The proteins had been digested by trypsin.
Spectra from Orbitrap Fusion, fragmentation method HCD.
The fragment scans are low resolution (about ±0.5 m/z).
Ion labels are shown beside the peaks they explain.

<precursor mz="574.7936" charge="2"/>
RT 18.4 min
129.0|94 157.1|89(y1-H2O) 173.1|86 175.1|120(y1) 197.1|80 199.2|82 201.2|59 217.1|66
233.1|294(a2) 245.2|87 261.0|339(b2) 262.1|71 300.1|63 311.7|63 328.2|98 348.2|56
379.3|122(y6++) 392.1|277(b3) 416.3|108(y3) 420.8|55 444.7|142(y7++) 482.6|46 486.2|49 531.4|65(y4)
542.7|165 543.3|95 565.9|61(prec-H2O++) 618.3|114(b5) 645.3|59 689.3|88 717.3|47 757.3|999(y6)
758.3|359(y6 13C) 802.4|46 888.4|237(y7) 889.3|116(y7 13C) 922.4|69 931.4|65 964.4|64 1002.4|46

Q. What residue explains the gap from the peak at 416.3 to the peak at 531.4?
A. Difference 115.1, in line with aspartate (D) (residue mass 115.0).

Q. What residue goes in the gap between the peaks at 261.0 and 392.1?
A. A gap of 131.1 fits methionine (M), residue mass 131.0.

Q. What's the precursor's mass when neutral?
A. Mass (neutral) 1147.573 Da, computed as (m/z − 1.00728) × 2.

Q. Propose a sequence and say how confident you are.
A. {"M(+15.99)LMPEDKIR": "almost certain"}

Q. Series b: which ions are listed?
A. b2, b3 and b5.

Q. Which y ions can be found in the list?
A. y1, y3, y4, y6 and y7.